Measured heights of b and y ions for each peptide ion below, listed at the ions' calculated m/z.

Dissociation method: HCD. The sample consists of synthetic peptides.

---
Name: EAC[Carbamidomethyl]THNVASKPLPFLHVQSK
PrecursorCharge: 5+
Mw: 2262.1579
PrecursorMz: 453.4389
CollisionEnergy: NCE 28
x: [147.113, 234.145, 299.669, 319.184, 362.203, 389.229, 460.938, 461.272, 478.272, 484.617, 517.640, 583.340, 598.331, 601.341, 690.904, 711.415, 955.536]
height: [35, 11, 14, 10, 10, 21, 8, 20, 100, 30, 8, 45, 23, 25, 8, 10, 29]
ann: ["y1", "y2", "y5(2+)", "y8(3+)", "y3", "y10(3+)", "y12(3+)", "y4", "y8(2+)", "y13(3+)", "y14(3+)", "y10(2+)", "y5", "y16(3+)", "y12(2+)", "y6", "y8"]

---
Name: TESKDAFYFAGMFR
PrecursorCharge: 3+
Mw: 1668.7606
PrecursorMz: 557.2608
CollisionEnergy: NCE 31
x: [175.119, 231.098, 291.147, 322.187, 364.681, 390.182, 453.228, 471.714, 510.249, 561.251, 581.286, 632.289, 720.342, 728.355, 779.357, 891.418, 942.420, 1089.489, 1109.524, 1224.551]
height: [9, 12, 1, 6, 3, 1, 8, 3, 95, 4, 100, 6, 5, 55, 29, 12, 28, 3, 1, 1]
ann: ["y1", "b2", "y5(2+)", "y2", "y6(2+)", "b7(2+)", "y3", "b8(2+)", "y4", "b5", "y5", "b6", "y12(2+)", "y6", "b7", "y7", "b8", "b9", "y9", "y10"]

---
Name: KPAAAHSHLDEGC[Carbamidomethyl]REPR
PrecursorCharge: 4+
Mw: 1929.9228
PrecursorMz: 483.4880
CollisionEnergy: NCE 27
x: [175.119, 226.155, 272.172, 288.666, 332.182, 387.687, 400.712, 423.532, 439.266, 452.209, 452.542, 458.879, 498.229, 509.722, 514.767, 521.908, 545.587, 553.927, 566.264, 569.266, 576.325, 601.617, 634.794, 678.310, 746.839, 782.358, 817.876, 853.395]
height: [2, 1, 20, 1, 2, 4, 2, 5, 1, 20, 10, 1, 3, 4, 5, 1, 7, 13, 14, 18, 3, 100, 9, 10, 7, 4, 6, 4]
ann: ["y1", "b2", "y2", "b6(2+)", "b7(2+)", "y6(2+)", "b8(2+)", "y10(3+)", "b5", "y7(2+)", "y11(3+)", "b13(3+)", "y12(3+)", "y8(2+)", "b10(2+)", "y13(3+)", "y14(3+)", "b15(3+)", "y9(2+)", "y15(3+)", "b6", "y16(3+)", "y10(2+)", "y11(2+)", "y12(2+)", "y13(2+)", "y14(2+)", "y15(2+)"]

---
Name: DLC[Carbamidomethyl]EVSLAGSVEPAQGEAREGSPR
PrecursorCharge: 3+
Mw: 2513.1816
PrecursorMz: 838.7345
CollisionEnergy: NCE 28
x: [175.119, 229.118, 389.149, 416.225, 479.739, 518.192, 617.260, 627.813, 692.334, 704.292, 741.868, 772.406, 785.384, 813.895, 817.376, 849.414, 888.413, 905.956, 949.472, 999.006, 1063.527, 1143.543]
height: [4, 5, 19, 2, 1, 17, 9, 19, 11, 3, 11, 2, 19, 100, 5, 90, 3, 26, 93, 27, 15, 8]
ann: ["y1", "b2", "b3", "y4", "y9(2+)", "b4", "b5", "y12(2+)", "y13(2+)", "b6", "y14(2+)", "y7", "y15(2+)", "y16(2+)", "b7", "y17(2+)", "b8", "y18(2+)", "y19(2+)", "y20(2+)", "y21(2+)", "y22(2+)"]

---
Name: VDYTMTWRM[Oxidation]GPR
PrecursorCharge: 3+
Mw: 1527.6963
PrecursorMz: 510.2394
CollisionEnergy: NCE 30
x: [175.119, 215.103, 329.193, 378.166, 409.708, 460.232, 476.229, 525.752, 576.276, 657.808, 715.321]
height: [1, 20, 1, 1, 1, 7, 1, 19, 33, 100, 93]
ann: ["y1", "b2", "y3", "b3", "y6(2+)", "y7(2+)", "y4", "y8(2+)", "y9(2+)", "y10(2+)", "y11(2+)"]

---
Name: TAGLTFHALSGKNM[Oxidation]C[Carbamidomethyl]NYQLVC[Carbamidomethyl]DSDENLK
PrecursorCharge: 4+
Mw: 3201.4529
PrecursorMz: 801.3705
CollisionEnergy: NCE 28
x: [147.113, 173.092, 230.114, 260.197, 343.198, 353.174, 374.240, 444.245, 490.703, 503.282, 540.237, 573.936, 618.309, 628.291, 670.977, 705.341, 708.672, 723.364, 728.373, 795.038, 799.410, 820.368, 860.401, 871.389, 912.494, 920.412, 941.932, 980.399, 999.526, 1005.962, 1034.476, 1062.504, 1079.467, 1112.038, 1192.551, 1320.610]
height: [9, 32, 14, 3, 5, 2, 10, 2, 17, 11, 5, 3, 10, 11, 8, 29, 5, 3, 6, 6, 11, 38, 13, 3, 14, 13, 15, 100, 10, 31, 3, 17, 33, 3, 14, 3]
ann: ["y1", "b2", "b3", "y2", "b4", "y6(2+)", "y3", "b5", "y8(2+)", "y4", "y9(2+)", "b16(3+)", "y5", "b17(3+)", "b18(3+)", "y6", "b19(3+)", "b14(2+)", "b7", "b21(3+)", "b8", "y7", "b16(2+)", "y22(3+)", "b9", "y23(3+)", "b17(2+)", "y8", "b10", "b18(2+)", "y27(3+)", "b19(2+)", "y9", "b20(2+)", "y10", "y11"]

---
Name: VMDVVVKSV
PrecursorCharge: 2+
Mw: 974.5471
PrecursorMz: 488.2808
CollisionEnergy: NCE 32
x: [118.086, 205.118, 231.116, 333.213, 346.143, 432.282, 438.747, 445.212, 531.350, 544.280, 630.419, 643.348, 745.445, 771.443, 858.475, 876.486]
height: [8, 17, 38, 100, 98, 48, 2, 40, 34, 16, 21, 1, 56, 1, 2, 19]
ann: ["y1", "y2", "b2", "y3", "b3", "y4", "y8(2+)", "b4", "y5", "b5", "y6", "b6", "y7", "b7", "b8", "y8"]

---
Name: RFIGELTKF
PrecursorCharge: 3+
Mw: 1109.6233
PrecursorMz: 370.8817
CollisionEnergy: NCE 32
x: [166.086, 294.181, 304.177, 395.229, 417.261, 474.282, 603.325]
height: [50, 53, 100, 30, 25, 86, 50]
ann: ["y1", "y2", "b2", "y3", "b3", "b4", "b5"]

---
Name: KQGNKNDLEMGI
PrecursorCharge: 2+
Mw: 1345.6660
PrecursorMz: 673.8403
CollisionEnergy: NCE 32
x: [132.102, 189.123, 257.161, 314.182, 320.164, 335.685, 393.199, 428.225, 449.206, 449.741, 514.262, 556.320, 562.291, 579.782, 608.293, 670.363, 785.390, 898.474, 919.455, 1027.517, 1090.520, 1158.557, 1215.579]
height: [28, 100, 21, 6, 71, 3, 33, 15, 11, 16, 61, 20, 12, 34, 27, 9, 28, 27, 3, 67, 15, 9, 7]
ann: ["y1", "y2", "b2", "b3", "y3", "b6(2+)", "b7(2+)", "b4", "y4", "b8(2+)", "b9(2+)", "b5", "y5", "b10(2+)", "b11(2+)", "b6", "b7", "b8", "y8", "b9", "y10", "b10", "b11"]